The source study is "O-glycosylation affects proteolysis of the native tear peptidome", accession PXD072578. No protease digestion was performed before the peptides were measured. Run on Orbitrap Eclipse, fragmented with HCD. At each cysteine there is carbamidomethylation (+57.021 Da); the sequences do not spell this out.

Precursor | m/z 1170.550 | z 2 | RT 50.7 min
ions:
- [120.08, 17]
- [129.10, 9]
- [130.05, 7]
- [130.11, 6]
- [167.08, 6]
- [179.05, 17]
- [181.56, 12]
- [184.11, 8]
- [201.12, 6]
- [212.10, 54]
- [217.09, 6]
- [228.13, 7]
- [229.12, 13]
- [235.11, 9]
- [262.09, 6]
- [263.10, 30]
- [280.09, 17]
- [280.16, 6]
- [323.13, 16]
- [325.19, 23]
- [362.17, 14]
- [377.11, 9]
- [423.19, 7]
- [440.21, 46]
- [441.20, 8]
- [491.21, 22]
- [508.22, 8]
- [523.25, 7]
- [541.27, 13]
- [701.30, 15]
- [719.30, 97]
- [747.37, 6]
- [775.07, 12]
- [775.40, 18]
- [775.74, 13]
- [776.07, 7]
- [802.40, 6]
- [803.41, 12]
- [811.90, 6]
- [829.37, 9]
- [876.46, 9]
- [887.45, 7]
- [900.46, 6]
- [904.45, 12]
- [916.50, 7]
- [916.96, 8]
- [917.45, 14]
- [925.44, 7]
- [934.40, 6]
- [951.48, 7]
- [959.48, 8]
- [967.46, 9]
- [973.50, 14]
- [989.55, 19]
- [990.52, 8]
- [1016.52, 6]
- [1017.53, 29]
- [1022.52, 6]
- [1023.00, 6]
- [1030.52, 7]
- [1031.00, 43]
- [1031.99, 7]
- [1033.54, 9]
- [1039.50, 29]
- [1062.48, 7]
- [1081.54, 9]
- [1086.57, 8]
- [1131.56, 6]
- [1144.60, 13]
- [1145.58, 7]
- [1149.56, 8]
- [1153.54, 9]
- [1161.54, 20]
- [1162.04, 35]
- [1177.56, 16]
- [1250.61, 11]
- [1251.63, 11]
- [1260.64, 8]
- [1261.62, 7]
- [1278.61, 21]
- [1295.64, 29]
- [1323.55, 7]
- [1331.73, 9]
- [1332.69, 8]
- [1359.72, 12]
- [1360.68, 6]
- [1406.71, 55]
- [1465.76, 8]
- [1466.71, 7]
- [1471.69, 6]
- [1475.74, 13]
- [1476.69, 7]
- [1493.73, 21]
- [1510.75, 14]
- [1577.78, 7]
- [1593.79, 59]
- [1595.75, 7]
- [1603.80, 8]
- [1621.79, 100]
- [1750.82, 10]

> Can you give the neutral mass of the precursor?
Take the m/z, subtract 1.00728, multiply what remains by 2, and you get 2339.085 Da.

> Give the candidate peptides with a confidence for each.
1) FDVEVGRTICTKSQPNLDTC, near certain

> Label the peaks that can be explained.
y1 (179.05) | y2 (280.09) | y6 (719.30) | y8 (934.40) | y9 (1062.48) | y11 (1323.55) | y15 (1750.82) | y16++ (925.44) | y18++ (1039.50) | b2 (263.10) | b3 (362.17) | b4 (491.21) | b7 (803.41) | b8 (904.45) | b9 (1017.53) | b10 (1177.56) | b11 (1278.61) | b12 (1406.71) | b13 (1493.73) | b13++ (747.37) | b14 (1621.79) | b16++ (916.96) | b17++ (973.50) | b18++ (1031.00) | b19++ (1081.54) | y2-H2O (262.09) | y3-H2O (377.11) | y6-H2O (701.30) | y7-H2O (829.37) | b13-H2O (1475.74) | b13-NH3 (1476.69) | b14-H2O (1603.80) | b14-H2O++ (802.40) | a2 (235.11) | a7 (775.40) | a8 (876.46) | a10 (1149.56) | a11 (1250.61) | a14 (1593.79) | precursor-H2O++ (1161.54) | precursor-NH3++ (1162.04) | internal-PN-CO (184.11) | internal-VE-CO (201.12) | internal-PN (212.10) | internal-NL (228.13) | internal-VE (229.12) | internal-PNL (325.19) | internal-PNLD (440.21) | Imm-F (120.08)

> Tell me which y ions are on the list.
y1, y2, y6, y8, y9, y11, y15, y16 and y18.

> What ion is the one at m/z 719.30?
The ion y6 gives the peak at m/z 719.30; it corresponds to the last 6 residues (PNLDTC), charge 1+.

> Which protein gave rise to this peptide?
Cystatin-S (CST4, P01036), residues 85 to 104 (shared; other genes: 1).

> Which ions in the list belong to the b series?
b2, b3, b4, b7, b8, b9, b10, b11, b12, b13, b14, b16, b17, b18 and b19.